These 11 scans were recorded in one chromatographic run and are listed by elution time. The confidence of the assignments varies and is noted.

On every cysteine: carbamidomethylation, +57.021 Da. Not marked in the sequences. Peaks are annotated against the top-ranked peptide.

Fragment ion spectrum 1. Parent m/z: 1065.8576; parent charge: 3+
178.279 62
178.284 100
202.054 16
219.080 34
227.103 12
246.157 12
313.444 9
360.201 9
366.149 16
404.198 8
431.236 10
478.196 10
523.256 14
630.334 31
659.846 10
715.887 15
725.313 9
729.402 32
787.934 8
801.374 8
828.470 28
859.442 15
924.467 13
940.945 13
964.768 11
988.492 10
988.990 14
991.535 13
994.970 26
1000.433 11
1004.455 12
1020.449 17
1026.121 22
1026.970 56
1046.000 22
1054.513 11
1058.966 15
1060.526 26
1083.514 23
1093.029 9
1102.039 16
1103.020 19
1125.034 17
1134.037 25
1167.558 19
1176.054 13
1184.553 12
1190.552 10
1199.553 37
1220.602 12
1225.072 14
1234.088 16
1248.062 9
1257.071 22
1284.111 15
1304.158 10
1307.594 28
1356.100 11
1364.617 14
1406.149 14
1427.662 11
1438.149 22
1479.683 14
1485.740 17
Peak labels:
* 246.16 = y2
* 360.20 = y3
* 431.24 = y4
* 630.33 = y6
* 729.40 = y7
* 828.47 = y8
* 991.54 = y9
* 1220.60 = y11
* 227.10 = b2
* 715.89 = b13^2
* 859.44 = b16^2
* 988.49 = b18^2
* 1046.00 = b19^2
* 1103.02 = b20^2
* 1184.55 = b21^2
* 1234.09 = b22^2
* 1284.11 = y23-NH3^2
* 1225.07 = b22-H2O^2
* 988.99 = b18^2+i
Leading candidate: PETGKVTGRIDYLTADEEDNYVVAQANAR (highly likely)

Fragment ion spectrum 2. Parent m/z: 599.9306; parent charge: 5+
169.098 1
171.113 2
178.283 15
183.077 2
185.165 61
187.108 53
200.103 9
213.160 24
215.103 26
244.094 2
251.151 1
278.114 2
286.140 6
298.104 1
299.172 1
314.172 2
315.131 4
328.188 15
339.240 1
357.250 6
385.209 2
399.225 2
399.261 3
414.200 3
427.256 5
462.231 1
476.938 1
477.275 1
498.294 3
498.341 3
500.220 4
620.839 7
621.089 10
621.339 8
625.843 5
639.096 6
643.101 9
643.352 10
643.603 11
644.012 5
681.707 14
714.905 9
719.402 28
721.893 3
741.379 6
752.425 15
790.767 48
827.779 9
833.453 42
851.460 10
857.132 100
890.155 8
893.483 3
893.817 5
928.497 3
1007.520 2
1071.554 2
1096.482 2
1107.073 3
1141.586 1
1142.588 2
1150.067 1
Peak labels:
* 357.25 = y3
* 498.34 = y9^2
* 714.91 = y13^2
* 476.94 = y13^3
* 644.01 = y17^3
* 681.71 = y18^3
* 719.40 = y19^3
* 752.43 = y20^3
* 790.77 = y21^3
* 833.45 = y22^3
* 857.13 = y23^3
* 890.16 = y24^3
* 928.50 = y25^3
* 213.16 = b2
* 328.19 = b3
* 427.26 = b4
* 498.29 = b5
* 741.38 = b7
* 339.24 = y3-H2O
* 185.17 = a2
* 399.26 = a4
* 171.11 = internal VA
* 187.11 = internal VD-CO
* 200.10 = internal AQ
* 215.10 = internal VD
* 244.09 = internal QD
* 286.14 = internal DVA
* 299.17 = internal VAQ
* 314.17 = internal VDV
* 315.13 = internal AQD
* 385.21 = internal VDVA
* 414.20 = internal DVAQ
* 477.28 = y13^3+i
Leading candidate: LVDVAQDVIIRETDCGTDRGILAKPLK (highly likely)

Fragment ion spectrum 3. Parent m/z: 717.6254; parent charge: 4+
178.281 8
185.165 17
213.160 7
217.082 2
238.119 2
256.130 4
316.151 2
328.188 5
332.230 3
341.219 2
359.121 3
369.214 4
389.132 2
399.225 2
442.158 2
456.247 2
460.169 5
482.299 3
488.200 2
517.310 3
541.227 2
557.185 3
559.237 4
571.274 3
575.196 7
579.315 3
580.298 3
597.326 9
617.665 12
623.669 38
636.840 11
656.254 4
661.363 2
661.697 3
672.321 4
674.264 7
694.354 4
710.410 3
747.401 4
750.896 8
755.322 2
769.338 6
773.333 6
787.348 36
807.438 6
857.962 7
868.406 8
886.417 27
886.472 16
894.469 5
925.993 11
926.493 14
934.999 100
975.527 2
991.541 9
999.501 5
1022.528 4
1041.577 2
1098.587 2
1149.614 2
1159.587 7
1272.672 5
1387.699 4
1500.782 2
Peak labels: none made
Leading candidate: unidentified

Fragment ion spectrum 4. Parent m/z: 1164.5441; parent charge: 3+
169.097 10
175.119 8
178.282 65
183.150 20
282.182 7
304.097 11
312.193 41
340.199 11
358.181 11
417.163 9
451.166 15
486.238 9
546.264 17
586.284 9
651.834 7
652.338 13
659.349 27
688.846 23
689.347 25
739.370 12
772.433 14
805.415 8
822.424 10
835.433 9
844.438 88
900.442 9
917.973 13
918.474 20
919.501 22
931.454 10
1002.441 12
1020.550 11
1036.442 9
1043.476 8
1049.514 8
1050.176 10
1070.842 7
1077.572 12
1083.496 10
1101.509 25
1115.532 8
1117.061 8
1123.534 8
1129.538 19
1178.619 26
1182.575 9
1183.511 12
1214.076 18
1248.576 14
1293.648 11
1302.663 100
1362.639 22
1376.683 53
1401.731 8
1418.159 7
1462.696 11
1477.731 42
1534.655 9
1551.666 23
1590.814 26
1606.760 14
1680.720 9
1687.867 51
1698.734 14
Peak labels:
* 175.12 = y1
* 546.26 = y5
* 659.35 = y6
* 772.43 = y7
* 919.50 = y8
* 1020.55 = y9
* 1077.57 = y10
* 1293.65 = y12
* 1101.51 = y20^2
* 417.16 = b4
* 1376.68 = y13-H2O
* 688.85 = y13-H2O^2
* 1477.73 = y14-CH4SO
* 1590.81 = y15-CH4SO
* 1687.87 = y16-CH4SO
* 304.10 = internal MGD
* 358.18 = internal PLM(ox)
* 451.17 = internal FMGD
* 689.35 = y13-H2O^2+i
Leading candidate: ETGELKEQEVFMGDFPLM(ox)TESGTFIINGAER (about even) / ETGELKEQEVFM(ox)GDFPLMTESGTFIINGAER (about even)

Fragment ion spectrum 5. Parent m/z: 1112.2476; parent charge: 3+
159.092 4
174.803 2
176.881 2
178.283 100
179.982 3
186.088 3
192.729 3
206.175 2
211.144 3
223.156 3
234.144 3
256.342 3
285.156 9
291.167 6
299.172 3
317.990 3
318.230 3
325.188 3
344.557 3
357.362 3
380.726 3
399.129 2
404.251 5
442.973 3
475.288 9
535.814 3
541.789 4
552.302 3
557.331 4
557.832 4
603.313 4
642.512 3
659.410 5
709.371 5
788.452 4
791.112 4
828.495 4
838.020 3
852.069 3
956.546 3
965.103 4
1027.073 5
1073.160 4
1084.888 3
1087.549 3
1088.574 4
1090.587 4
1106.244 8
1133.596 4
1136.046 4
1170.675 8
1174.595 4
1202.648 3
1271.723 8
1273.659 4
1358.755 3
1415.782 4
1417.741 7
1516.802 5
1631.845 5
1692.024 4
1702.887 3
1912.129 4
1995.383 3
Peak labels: none made
Leading candidate: unknown

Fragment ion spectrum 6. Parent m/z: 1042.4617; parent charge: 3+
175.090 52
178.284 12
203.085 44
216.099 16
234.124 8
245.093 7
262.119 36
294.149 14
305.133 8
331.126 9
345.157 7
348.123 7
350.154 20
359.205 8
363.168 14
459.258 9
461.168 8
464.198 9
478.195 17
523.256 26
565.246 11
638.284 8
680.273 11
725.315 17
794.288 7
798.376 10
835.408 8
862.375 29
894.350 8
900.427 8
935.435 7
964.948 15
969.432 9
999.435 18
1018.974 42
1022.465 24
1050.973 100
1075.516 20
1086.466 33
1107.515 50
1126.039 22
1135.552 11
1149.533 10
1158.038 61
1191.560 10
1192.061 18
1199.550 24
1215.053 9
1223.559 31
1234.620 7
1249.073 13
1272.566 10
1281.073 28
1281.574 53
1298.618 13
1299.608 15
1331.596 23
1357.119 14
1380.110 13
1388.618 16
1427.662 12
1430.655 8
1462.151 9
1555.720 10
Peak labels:
* 294.15 = y2
* 523.26 = y4
* 638.28 = y5
* 725.32 = y6
* 862.38 = y7
* 999.44 = y8
* 1086.47 = y9
* 1199.55 = y10
* 1298.62 = y11
* 1427.66 = y12
* 1555.72 = y13
* 900.43 = y15^2
* 964.95 = y16^2
* 1022.47 = y17^2
* 1050.97 = y18^2
* 1107.52 = y19^2
* 1158.04 = y20^2
* 1223.56 = y21^2
* 1281.07 = y22^2
* 1331.60 = y23^2
* 1388.62 = y24^2
* 1462.15 = y25^2
* 203.09 = b2
* 350.15 = b3
* 464.20 = b4
* 565.25 = b5
* 680.27 = b6
* 459.26 = y4-CH4SO
* 798.38 = y7-CH4SO
* 935.44 = y8-CH4SO
* 1135.55 = y10-CH4SO
* 1234.62 = y11-CH4SO
* 1018.97 = y18-CH4SO^2
* 1075.52 = y19-CH4SO^2
* 1126.04 = y20-CH4SO^2
* 1149.53 = y20-NH3^2
* 1191.56 = y21-CH4SO^2
* 1215.05 = y21-NH3^2
* 1249.07 = y22-CH4SO^2
* 1272.57 = y22-NH3^2
* 1380.11 = y24-NH3^2
* 794.29 = b7-NH3
* 894.35 = b8-H2O
* 175.09 = a2
* 216.10 = internal NT
* 234.12 = internal FN-CO
* 262.12 = internal FN
* 331.13 = internal NTD
* 345.16 = internal FNT-H2O
* 348.12 = internal TDM
* 363.17 = internal FNT
* 478.20 = internal FNTD
* 1192.06 = y21-CH4SO^2+i
* 1281.57 = y22^2+i
Leading candidate: AMFNTDMTIGDEMLQEVLSHHSDTQM(ox)K (almost certain)

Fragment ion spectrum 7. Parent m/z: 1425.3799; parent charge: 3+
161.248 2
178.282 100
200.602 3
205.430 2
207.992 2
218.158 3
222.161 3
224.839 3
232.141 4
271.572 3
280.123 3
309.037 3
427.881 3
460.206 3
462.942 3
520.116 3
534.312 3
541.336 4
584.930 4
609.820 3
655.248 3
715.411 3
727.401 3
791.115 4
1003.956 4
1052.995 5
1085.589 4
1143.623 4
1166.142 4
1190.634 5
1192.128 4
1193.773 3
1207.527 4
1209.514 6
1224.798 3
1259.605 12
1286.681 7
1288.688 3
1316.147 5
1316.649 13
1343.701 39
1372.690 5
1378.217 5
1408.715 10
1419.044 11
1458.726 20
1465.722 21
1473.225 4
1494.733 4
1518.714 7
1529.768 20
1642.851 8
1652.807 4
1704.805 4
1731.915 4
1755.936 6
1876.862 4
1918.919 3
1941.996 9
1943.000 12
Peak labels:
* 232.14 = y2
* 715.41 = y7
* 1943.00 = y19
* 1085.59 = y21^2
* 1209.51 = b10
* 1518.71 = b13
* 1704.81 = b15
* 1876.86 = b17
* 1053.00 = b19^2
* 1259.61 = b23^2
* 1316.15 = b24^2
* 1372.69 = b25^2
* 1465.72 = b27^2
* 1316.65 = b24^2+i
Leading candidate: SNQGTCYNQRPIVSVGDEVVKGEILADGPSMEKGELALGR (highly likely)

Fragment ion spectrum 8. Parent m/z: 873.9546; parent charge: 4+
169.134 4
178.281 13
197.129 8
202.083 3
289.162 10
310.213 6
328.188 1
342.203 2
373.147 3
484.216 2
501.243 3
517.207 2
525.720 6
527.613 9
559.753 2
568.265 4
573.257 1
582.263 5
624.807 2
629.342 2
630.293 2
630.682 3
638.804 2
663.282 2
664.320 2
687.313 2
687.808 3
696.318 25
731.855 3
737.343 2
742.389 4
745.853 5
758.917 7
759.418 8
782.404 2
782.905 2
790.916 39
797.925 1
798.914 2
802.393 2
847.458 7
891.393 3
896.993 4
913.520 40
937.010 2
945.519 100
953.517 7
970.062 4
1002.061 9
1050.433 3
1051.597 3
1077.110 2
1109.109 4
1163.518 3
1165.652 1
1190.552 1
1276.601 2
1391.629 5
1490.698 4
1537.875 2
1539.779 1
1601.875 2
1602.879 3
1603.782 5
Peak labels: none made
Leading candidate: no confident match

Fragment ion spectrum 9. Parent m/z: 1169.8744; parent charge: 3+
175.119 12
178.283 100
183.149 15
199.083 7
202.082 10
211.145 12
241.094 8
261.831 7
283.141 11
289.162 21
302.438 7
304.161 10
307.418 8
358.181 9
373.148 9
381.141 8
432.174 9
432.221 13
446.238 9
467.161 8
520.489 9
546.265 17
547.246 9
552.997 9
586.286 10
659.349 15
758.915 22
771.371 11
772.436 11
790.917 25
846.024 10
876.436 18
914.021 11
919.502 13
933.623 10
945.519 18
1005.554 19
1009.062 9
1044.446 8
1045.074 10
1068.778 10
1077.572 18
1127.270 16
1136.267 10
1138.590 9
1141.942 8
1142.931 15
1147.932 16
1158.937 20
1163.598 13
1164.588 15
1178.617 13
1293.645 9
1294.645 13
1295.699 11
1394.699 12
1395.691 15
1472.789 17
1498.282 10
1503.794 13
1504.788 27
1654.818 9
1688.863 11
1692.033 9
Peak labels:
* 175.12 = y1
* 304.16 = y2
* 432.22 = y4
* 546.27 = y5
* 659.35 = y6
* 772.44 = y7
* 919.50 = y8
* 1077.57 = y10
* 1293.65 = y12
* 1394.70 = y13
* 771.37 = y14^2
* 1654.82 = y15
* 876.44 = y16^2
* 358.18 = internal PLM(ox)
* 467.16 = internal FM(ox)GD
* 1294.65 = y12+i
* 1395.69 = y13+i
Leading candidate: ETGELKEQEVFM(ox)GDFPLM(ox)TESGTFIINGAER (highly likely)

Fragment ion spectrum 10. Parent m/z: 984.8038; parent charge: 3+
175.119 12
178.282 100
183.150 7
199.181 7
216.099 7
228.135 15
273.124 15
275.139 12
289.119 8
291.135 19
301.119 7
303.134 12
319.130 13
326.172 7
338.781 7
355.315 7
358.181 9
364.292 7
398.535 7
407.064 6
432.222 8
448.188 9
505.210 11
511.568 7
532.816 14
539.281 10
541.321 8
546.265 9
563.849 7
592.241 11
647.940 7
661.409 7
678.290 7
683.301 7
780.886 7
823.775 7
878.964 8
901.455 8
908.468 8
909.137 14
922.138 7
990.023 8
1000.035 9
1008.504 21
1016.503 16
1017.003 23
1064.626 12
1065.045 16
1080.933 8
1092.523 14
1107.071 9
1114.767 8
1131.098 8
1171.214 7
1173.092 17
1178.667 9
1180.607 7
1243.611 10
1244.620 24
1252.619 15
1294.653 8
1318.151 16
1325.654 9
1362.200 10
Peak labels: none made
Leading candidate: no peptide assigned

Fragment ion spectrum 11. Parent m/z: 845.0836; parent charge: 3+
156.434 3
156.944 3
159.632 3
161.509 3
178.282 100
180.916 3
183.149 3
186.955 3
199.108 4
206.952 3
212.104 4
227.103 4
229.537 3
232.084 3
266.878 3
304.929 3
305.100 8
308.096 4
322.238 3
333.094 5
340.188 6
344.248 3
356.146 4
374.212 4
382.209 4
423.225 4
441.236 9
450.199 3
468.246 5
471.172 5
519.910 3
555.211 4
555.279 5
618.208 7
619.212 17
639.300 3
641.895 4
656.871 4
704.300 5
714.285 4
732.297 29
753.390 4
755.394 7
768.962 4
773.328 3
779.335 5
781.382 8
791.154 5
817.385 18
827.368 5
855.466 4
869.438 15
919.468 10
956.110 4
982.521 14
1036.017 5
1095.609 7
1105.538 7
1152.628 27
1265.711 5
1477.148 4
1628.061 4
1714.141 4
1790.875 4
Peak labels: none made
Leading candidate: none found

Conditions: Experimental condition: organism: Bacillus subtilis; material: purified RNA polymerase complex; genotype: RNAP from helD and rpoE (delta) deletion strain; treatment: delta and HelD added; extract: SEC-enriched crosslinked peptides; fraction: SEC fraction 5. Digestion: trypsin. For these measurements the instrument was Orbitrap Fusion Lumos.